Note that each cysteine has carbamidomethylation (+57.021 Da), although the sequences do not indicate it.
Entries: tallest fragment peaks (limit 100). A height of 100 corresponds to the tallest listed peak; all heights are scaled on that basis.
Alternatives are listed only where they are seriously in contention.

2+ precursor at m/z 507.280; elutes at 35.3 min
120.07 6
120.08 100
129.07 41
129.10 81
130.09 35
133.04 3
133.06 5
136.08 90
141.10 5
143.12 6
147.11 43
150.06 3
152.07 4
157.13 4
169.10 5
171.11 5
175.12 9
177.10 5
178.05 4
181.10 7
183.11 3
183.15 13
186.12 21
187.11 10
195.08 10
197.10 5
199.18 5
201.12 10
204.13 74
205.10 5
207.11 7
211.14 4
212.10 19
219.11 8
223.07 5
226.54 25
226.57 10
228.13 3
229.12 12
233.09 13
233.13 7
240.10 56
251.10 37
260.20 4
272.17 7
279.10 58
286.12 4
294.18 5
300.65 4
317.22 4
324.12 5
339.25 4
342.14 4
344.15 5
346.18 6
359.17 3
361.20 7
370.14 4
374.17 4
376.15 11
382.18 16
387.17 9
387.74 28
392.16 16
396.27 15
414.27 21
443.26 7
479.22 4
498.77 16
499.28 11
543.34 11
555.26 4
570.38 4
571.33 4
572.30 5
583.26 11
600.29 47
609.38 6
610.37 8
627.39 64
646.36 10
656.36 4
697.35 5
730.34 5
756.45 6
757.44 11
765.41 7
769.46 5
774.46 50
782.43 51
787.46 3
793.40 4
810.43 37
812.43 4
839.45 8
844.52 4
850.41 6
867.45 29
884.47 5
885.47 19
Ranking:
1. [Gln->pyro-Glu]-QQFGRPIGK | 99%
Modifications: cyclisation to pyroglutamate on the N-terminus
Share of listed intensity explained: 59%
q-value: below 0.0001
From protein: Acyl-CoA dehydrogenase (Ferpe_0708, H9UBD8)
Protein's organism: Fervidobacterium pennivorans
Observed mass: 1012.545 Da
What each peak is: 120.08 [Imm-F], 129.10 [y1-H2O], 204.13 [y2], 627.39 [y6], 240.10 [b2], 782.43 [a7], 774.46 [y7], 600.29 [b5], 147.11 [y1], 810.43 [b7], 130.09 [y1-NH3], 867.45 [b8], 387.74 [y7^2], 414.27 [y4], 186.12 [y2-H2O], 212.10 [a2], 498.77 [precursor-NH3^2], 183.15 [PI-CO internal], 583.26 [b5-NH3], 757.44 [y7-NH3], 187.11 [y2-NH3], 387.17 [b3], 610.37 [y6-NH3], 839.45 [a8], 443.26 [y8-NH3^2], 361.20 [FGR internal], 143.12 [IG-CO internal], 697.35 [b6], 205.10 [FG internal], 177.10 [FG-CO internal], 223.07 [b2-NH3], 171.11 [IG internal], 572.30 [a5], 317.22 [y3], 370.14 [b3-NH3], 211.14 [PI internal], 570.38 [y5], 793.40 [b7-NH3], 300.65 [b5^2], 359.17 [a3]

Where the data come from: The specimen is from Fervidobacterium pennivorans DSM 9078. Recorded for this sample: strain: DSM 9078; genome: CP003260. Peptides were generated by digestion with trypsin. Instrument used: Orbitrap Exploris 480.